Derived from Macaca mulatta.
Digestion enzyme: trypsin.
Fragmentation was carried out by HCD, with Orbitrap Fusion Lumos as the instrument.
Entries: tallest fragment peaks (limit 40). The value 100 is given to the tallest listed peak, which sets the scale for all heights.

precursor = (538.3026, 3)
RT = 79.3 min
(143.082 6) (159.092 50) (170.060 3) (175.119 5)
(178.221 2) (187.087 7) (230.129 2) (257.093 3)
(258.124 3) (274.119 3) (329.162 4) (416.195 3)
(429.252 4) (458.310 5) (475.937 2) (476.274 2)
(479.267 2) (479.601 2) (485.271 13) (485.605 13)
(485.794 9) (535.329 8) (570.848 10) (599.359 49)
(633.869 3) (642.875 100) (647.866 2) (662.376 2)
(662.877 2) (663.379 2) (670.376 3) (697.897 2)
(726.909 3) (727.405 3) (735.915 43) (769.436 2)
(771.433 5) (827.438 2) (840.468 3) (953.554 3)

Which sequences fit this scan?
AAWSGAVLAGRDAVLR [confident, 99%]

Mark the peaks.
b2 143.08
imm(W) 159.09
y1 175.12
internal AW-CO 230.13
internal AW 258.12
internal WS 274.12
b3 329.16
b4 416.20
y8^2+ 429.25
y4 458.31
y9^2+ 485.79
y10^2+ 535.33
y11^2+ 570.85
y12^2+ 599.36
y13-H2O^2+ 633.87
y13^2+ 642.88
y14-H2O^2+ 726.91
y14-NH3^2+ 727.41
y14^2+ 735.92
y7-NH3 769.44
y15^2+ 771.43
b9 827.44
y8-NH3 840.47
y9-NH3 953.55

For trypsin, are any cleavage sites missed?
Total missed: 1 (after R11).

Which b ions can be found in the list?
b2, b3, b4 and b9.

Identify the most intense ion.
m/z 642.875 is assigned as y13^2+, that is, the last 13 residues (SGAVLAGRDAVLR), charge 2+.

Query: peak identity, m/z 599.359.
Peak at m/z 599.359, assigned y12^2+: the last 12 residues (GAVLAGRDAVLR), charge 2+.